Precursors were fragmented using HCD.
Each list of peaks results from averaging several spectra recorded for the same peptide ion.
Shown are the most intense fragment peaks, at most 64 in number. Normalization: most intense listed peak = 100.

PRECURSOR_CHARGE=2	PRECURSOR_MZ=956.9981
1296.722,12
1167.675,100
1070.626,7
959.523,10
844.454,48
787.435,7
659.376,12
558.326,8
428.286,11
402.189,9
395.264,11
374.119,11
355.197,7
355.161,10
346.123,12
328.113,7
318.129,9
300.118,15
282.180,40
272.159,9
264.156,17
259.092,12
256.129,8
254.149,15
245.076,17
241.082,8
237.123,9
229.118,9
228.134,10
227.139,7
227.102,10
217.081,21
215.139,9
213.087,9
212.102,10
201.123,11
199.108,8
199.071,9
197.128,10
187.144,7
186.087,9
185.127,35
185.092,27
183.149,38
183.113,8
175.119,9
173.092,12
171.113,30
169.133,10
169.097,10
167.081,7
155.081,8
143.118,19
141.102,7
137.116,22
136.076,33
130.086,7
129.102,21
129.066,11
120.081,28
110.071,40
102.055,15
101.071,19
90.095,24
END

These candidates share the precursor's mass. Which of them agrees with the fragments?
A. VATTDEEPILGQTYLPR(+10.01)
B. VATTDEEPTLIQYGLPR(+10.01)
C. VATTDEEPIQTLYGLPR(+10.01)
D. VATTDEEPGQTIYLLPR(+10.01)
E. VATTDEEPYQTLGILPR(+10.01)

The peptide is VATTDEEPILGQTYLPR(+10.01) (A). How many b and y ions match? 12 for A, 8 for B, 8 for C, 8 for D and 8 for E.

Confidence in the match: 99%
Annotated peaks: y1 at 185.127, y2 at 282.180, y3 at 395.264, y4 at 558.326, y5 at 659.376, y6 at 787.435, y7 at 844.454, y9 at 1070.626, y10 at 1167.675, y11 at 1296.722, b2 at 171.113, b3 at 272.159, b3-H2O at 254.149, b4-H2O at 355.197, a2 at 143.118, internal TTD-H2O at 300.118, internal TTD at 318.129, internal TDE-H2O at 328.113, internal TDE at 346.123, internal DEE at 374.119, imm. Q at 101.071, imm. E at 102.055, imm. Y at 136.076